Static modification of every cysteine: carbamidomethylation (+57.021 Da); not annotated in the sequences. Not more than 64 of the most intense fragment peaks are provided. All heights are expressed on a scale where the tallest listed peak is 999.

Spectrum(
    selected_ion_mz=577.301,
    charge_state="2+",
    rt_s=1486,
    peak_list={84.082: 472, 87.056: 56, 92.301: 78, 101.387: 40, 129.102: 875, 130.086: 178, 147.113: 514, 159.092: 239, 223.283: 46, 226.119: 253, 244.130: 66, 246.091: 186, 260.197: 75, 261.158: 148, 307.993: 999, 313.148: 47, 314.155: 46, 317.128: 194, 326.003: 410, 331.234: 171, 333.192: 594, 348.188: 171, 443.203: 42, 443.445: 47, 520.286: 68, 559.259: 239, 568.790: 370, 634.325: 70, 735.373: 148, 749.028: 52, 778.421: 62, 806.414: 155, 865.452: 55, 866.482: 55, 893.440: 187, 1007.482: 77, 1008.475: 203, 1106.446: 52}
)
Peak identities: y1 +K at 147.113; y2 +N at 261.158; y3 +S at 348.188; b4 at 520.286; b5 +N at 634.325; b6 +T at 735.373; b7 +A at 806.414; b8 +S at 893.440; b9 +N at 1007.482; y1-H2O at 129.102; y1-NH3 at 130.086; y2-NH3 at 244.130; a7 at 778.421; a8 at 865.452; precursor-NH3++ at 568.790; imm K-NH3 at 84.082; imm N at 87.056
Likeliest peptide: RLSYNTASNK (confidence 99%)
Modified residues: none; Chemical formula: C48H80N16O17; Calculated mass: 1152.5887 Da; Bond coverage: 6 of 9; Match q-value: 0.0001; Protein: Large ribosomal subunit protein eL34 (Rpl34, Q9D1R9); Location: 10-19; Protein's organism: Mus musculus; Precursor neutral mass: 1152.587 Da; Order not shown by the fragments: R1-Y4

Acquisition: The sample originates from Mus musculus. Experimental condition: strain: CT26; tumor type: colorectal cancer; extract: membrane-enriched fraction. The enzyme used for digestion was trypsin. Fragmentation by HCD; spectra measured on Q Exactive.